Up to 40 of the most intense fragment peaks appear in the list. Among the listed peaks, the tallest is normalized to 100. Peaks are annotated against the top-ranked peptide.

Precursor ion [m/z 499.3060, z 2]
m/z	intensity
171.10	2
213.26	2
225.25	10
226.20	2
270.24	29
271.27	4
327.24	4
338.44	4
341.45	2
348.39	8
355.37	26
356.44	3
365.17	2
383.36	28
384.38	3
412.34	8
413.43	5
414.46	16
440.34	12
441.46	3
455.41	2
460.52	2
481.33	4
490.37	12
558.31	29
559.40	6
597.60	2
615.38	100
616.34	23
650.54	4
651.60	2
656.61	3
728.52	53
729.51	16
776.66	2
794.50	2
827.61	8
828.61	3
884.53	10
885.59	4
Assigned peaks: b2+ 171.10, b3+ 270.24, y4+ 348.39, a4+ 355.37, b4+ 383.36, b4+ 13C 384.38, a5+ 412.34, y9++ 414.46, b5+ 440.34, b5+ 13C 441.46, precursor-H2O++ 490.37, y6+ 558.31, y6+ 13C 559.40, y7+ 615.38, y7+ 13C 616.34, b7+ 650.54, b7+ 13C 651.60, y8+ 728.52, y8+ 13C 729.51, b9-H2O+ 776.66, b9+ 794.50, y9+ 827.61, y9+ 13C 828.61, y10+ 884.53, y10+ 13C 885.59
Peptide call: IGVLGPIGSGK 99%
Mods: none
Molecular formula: C45H80N12O13
Theoretical neutral mass: 996.5968 Da
Error: +0.7 ppm
Intensity explained: 89%
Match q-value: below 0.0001
Measured neutral mass: 996.597 Da
Stretches of unproven order: P6-I7, G8-S9, G10-K11

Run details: Organisms in this study: Bathymodiolus thermophilus and Bathymodiolus azoricus. Sample conditions: material: gill tissue. The enzyme used for digestion was trypsin. Fragments were measured at unit resolution, so match them within 0.5 m/z.